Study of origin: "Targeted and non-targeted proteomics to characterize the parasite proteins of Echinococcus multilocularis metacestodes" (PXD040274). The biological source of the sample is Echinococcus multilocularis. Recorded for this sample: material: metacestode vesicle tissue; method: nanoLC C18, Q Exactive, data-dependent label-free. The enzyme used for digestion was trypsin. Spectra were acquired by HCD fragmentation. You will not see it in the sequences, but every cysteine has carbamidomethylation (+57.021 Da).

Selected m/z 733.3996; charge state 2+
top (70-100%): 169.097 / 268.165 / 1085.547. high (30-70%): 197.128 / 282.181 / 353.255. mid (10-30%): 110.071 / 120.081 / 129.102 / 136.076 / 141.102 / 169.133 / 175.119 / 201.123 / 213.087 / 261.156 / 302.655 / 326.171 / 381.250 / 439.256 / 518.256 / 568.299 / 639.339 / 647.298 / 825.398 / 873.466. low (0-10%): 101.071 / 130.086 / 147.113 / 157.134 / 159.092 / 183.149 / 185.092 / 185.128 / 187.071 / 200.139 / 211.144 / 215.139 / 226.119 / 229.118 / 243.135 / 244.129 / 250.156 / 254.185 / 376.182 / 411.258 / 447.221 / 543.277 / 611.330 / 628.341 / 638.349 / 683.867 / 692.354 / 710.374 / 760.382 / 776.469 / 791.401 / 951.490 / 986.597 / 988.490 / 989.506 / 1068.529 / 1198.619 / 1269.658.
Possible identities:
1) VPALPDLLEAADNK: almost certain, 99%
Modifications: none; Mass error: +1.5 ppm; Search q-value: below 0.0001; From protein: Galactokinase (EmuJ_001142200, A0A068YNQ2); Residues: 6-19; Species: Echinococcus multilocularis; Residues whose order the peaks leave open: none
Identified fragments: y1 147.11; y2 261.16; y3 376.18; y4 447.22; y5 518.26; y6 647.30; y7 760.38; y8 873.47; y9 988.49; y10 1085.55; y10^2+ 543.28; y12 1269.66; y13^2+ 683.87; b2 197.13; b3 268.17; b4 381.25; y1-H2O 129.10; y1-NH3 130.09; y2-NH3 244.13; y10-NH3 1068.53; b3-H2O 250.16; a2 169.13; a4 353.26; internal PA-CO 141.10; internal AL-CO 157.13; internal PA 169.10; internal LP-CO 183.15; internal PD-CO 185.09; internal AL 185.13; internal AD 187.07; internal DL-CO 201.12; internal LP 211.14; internal PD 213.09; internal LE-CO 215.14; internal DL 229.12; internal LE 243.14; internal PAL 282.18; internal LPD 326.17; internal LPDL 439.26; internal PDLLE 568.30